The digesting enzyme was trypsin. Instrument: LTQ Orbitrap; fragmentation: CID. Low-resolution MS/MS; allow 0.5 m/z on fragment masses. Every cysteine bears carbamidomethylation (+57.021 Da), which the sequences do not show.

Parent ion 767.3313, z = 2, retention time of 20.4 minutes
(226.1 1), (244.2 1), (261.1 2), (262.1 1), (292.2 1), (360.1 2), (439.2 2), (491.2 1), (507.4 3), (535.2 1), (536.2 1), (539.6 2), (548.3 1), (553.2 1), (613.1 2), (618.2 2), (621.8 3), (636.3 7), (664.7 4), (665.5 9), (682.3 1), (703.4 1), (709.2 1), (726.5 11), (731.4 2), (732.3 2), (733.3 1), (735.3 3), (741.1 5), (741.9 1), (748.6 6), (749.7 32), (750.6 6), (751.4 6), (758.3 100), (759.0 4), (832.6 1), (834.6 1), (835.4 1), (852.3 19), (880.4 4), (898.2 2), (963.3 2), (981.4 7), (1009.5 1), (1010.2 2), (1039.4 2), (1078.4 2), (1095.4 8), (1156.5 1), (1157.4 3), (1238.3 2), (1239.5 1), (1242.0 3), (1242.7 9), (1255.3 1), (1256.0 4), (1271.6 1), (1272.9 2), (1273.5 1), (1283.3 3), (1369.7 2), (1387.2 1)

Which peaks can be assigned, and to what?
758.3 is prec-H2O 2+ | 852.3 is y7 | 1242.7 is y10 | 1095.4 is y9 | 636.3 is y5 | 981.4 is y8 | 751.4 is y6 | 880.4 is b7-H2O | 507.4 is y4 | 621.8 is y10 2+ | 1157.4 is b9-NH3 | 261.1 is y2 | 439.2 is b3 | 1010.2 is b8-NH3 | 963.3 is y8-H2O | 1273.5 is b10

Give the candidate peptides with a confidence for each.
QYFNETDEM[+15.9949]VNK
Conf.: 0.99
Other contenders: none

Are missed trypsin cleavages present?
None present.